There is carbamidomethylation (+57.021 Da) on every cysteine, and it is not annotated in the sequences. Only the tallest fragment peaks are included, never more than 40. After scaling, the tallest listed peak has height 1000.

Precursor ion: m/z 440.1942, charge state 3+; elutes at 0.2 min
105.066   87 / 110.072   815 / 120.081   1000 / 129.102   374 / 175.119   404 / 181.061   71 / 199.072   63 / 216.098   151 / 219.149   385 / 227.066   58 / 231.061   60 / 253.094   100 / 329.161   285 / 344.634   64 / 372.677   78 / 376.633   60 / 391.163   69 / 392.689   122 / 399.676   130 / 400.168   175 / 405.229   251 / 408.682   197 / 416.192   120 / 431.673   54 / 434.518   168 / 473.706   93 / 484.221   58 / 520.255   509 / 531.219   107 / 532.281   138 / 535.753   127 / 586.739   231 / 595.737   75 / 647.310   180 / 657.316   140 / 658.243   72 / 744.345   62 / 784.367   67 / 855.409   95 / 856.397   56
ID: KEDDSSHDMVR (99%)
PTMs: none; Elemental formula: C51H83N17O22S; Calculated monoisotopic mass: 1317.5619 Da; Precursor mass error: -0.9 ppm; Intensity explained: 51%; Bond coverage: 9 of 10; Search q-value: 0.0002; From protein: EGF-like domain-containing protein (LOC106606371, A0A1S3S0Q1); Position in protein: 323-333; Observed mass: 1317.561 Da; Residues the ladder does not order: M9-V10
Ions assigned: 175.119 y1+; 405.229 y3+; 520.255 y4+; 657.316 y5+; 329.161 y5++; 744.345 y6+; 372.677 y6++; 416.192 y7++; 473.706 y8++; 531.219 y9++; 595.737 y10++; 400.168 b7++; 586.739 y10-H2O++; 391.163 b7-H2O++; 434.518 prec-NH3+++; 231.061 internal DD; 253.094 internal HD; 110.072 Imm-H

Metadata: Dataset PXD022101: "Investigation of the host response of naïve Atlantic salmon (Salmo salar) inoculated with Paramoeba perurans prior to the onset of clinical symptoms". Material from Salmo salar was analysed. The sample: material: blood serum. Protein cleavage by trypsin. Peptides were fragmented with HCD and the spectra were recorded on Q Exactive.